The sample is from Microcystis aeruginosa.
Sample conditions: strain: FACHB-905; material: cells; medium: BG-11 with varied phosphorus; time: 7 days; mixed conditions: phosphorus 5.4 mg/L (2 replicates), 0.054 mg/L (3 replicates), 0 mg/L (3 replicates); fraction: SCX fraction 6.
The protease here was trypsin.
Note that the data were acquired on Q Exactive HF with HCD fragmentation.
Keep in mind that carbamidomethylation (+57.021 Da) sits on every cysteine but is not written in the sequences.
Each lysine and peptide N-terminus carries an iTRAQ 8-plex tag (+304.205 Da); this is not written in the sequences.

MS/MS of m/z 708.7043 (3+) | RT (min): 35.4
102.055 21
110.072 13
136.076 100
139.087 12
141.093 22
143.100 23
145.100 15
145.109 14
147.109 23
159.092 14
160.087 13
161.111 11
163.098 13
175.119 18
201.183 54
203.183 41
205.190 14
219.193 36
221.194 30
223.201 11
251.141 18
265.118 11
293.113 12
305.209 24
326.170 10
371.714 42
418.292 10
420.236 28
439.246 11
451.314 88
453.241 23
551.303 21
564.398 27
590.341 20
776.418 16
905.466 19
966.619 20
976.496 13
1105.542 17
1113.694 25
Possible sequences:
1. DLGWEAEYEYIK (very high)
Monoisotopic mass: 2123.1036 Da; Mass error: -5.9 ppm; Bonds covered: 8 of 11; From protein: Glycoside hydrolase family 57 (MAE_60830, B0JK51); Neutral mass: 2123.091 Da
Assignments:
102.055 21 imm E
110.072 13 n/a
136.076 100 imm Y
139.087 12 n/a
141.093 22 n/a
143.100 23 n/a
145.100 15 n/a
145.109 14 n/a
147.109 23 n/a
159.092 14 imm W
160.087 13 n/a
161.111 11 n/a
163.098 13 n/a
175.119 18 n/a
201.183 54 n/a
203.183 41 n/a
205.190 14 n/a
219.193 36 n/a
221.194 30 n/a
223.201 11 n/a
251.141 18 n/a
265.118 11 n/a
293.113 12 n/a
305.209 24 cleaved tag
326.170 10 n/a
371.714 42 n/a
418.292 10 n/a
420.236 28 b1
439.246 11 n/a
451.314 88 y1
453.241 23 n/a
551.303 21 n/a
564.398 27 y2
590.341 20 b3
776.418 16 b4
905.466 19 b5
966.619 20 n/a
976.496 13 b6
1105.542 17 b7
1113.694 25 n/a